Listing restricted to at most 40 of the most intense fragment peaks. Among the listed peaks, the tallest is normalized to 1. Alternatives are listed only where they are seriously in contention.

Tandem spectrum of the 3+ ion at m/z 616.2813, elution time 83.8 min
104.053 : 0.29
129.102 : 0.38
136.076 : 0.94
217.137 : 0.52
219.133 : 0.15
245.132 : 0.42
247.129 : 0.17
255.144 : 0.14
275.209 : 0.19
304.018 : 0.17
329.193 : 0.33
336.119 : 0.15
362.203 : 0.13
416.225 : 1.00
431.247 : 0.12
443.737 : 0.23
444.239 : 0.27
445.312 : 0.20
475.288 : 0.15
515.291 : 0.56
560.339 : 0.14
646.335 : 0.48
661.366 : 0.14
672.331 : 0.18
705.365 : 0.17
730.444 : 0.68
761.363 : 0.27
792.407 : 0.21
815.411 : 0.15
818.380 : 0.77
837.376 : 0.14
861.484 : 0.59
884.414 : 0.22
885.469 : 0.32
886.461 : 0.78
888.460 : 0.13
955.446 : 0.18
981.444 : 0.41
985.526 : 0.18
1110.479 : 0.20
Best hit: YSISNTAEYGDMVSGPR - secure
Chemical formula: C78H119N21O29S; Calculated monoisotopic mass: 1845.8203 Da; Precursor error: +0.9 ppm; Share of listed intensity explained: 43%; Cleavages seen: 8 of 16; Organism: Helicobacter cinaedi
Assignments:
104.053 : 0.29 "immonium M"
129.102 : 0.38 "unknown"
136.076 : 0.94 "immonium Y"
217.137 : 0.52 "unknown"
219.133 : 0.15 "unknown"
245.132 : 0.42 "unknown"
247.129 : 0.17 "unknown"
255.144 : 0.14 "y2-NH3"
275.209 : 0.19 "unknown"
304.018 : 0.17 "unknown"
329.193 : 0.33 "y3"
336.119 : 0.15 "int YGD"
362.203 : 0.13 "unknown"
416.225 : 1.00 "y4"
431.247 : 0.12 "unknown"
443.737 : 0.23 "unknown"
444.239 : 0.27 "unknown"
445.312 : 0.20 "unknown"
475.288 : 0.15 "unknown"
515.291 : 0.56 "y5"
560.339 : 0.14 "unknown"
646.335 : 0.48 "y6"
661.366 : 0.14 "unknown"
672.331 : 0.18 "unknown"
705.365 : 0.17 "unknown"
730.444 : 0.68 "unknown"
761.363 : 0.27 "y7"
792.407 : 0.21 "unknown"
815.411 : 0.15 "unknown"
818.380 : 0.77 "y8"
837.376 : 0.14 "unknown"
861.484 : 0.59 "unknown"
884.414 : 0.22 "unknown"
885.469 : 0.32 "unknown"
886.461 : 0.78 "unknown"
888.460 : 0.13 "unknown"
955.446 : 0.18 "unknown"
981.444 : 0.41 "y9"
985.526 : 0.18 "unknown"
1110.479 : 0.20 "y10"
Apparently also in the isolation window: IREESGPDAVMWIGSAK (3+, m/z 615.98): y4 362.203 | y5 475.288 | y6 661.366 | b6 672.331 | y7 792.407 | b8 884.414 | b9 955.446

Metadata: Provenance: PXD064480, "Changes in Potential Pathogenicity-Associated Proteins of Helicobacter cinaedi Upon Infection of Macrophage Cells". The sample analysed here came from Helicobacter cinaedi CCUG 18818 = ATCC BAA-847. Sample details: strain: ATCC BAA-847. Protein cleavage by trypsin. Acquisition instrument: Q Exactive HF.